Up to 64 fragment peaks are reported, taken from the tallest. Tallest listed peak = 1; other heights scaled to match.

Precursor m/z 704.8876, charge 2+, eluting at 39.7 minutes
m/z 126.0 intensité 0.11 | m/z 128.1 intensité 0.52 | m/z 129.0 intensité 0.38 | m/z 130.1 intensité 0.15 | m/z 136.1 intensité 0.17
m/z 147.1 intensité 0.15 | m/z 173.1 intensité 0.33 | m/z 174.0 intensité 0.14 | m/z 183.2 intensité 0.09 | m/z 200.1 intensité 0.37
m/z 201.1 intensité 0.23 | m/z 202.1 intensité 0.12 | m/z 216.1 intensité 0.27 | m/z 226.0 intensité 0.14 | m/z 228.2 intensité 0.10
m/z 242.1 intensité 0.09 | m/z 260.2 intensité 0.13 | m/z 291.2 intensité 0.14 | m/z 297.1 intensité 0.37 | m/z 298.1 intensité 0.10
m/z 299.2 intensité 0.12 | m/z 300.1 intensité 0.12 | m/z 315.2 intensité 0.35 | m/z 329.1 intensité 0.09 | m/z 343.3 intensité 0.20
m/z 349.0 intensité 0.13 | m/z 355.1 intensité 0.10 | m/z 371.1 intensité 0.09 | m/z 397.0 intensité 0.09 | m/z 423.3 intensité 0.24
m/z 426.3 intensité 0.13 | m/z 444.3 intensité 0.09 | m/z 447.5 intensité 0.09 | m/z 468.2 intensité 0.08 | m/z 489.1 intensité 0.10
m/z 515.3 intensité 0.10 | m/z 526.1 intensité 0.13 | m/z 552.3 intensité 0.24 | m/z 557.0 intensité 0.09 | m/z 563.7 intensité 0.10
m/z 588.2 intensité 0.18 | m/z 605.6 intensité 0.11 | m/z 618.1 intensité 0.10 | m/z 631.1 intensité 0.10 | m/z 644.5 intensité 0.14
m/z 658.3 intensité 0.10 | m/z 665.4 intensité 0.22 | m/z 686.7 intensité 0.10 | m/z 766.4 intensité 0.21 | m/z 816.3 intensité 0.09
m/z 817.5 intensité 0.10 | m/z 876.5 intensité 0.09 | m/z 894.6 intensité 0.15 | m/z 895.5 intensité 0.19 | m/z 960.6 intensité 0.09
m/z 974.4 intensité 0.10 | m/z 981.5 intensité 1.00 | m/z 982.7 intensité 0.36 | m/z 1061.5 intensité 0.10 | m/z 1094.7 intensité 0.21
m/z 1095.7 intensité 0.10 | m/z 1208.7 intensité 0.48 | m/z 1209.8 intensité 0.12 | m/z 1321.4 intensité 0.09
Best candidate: VTNISQTIEYLK
Posterior probability: 99%
Formula: C63H105N15O21
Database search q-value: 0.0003
From protein: RNA methyltransferase, TrmH family, group 3 (Ccel_3320, B8I153)
Residues: 225-236
Taxon: Ruminiclostridium cellulolyticum
Observed mass: 1407.761 Da
Peaks accounted for: [(136.1, "imm(Y)"), (147.1, "y1"), (173.1, "a2"), (183.2, "b2-H2O"), (242.1, "y2-H2O"), (260.2, "y2"), (297.1, "b3-H2O"), (315.2, "b3"), (423.3, "y3"), (515.3, "b5"), (552.3, "y4"), (665.4, "y5"), (766.4, "y6"), (876.5, "y7-H2O"), (894.6, "y7"), (981.5, "y8"), (982.7, "y8 isotope"), (1094.7, "y9"), (1095.7, "y9 isotope"), (1208.7, "y10"), (1209.8, "y10 isotope")]

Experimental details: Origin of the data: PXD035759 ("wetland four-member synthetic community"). Enzyme: trypsin. How were the spectra acquired? On LTQ Orbitrap Elite, using HCD. The fragment scans are low resolution (about ±0.5 m/z).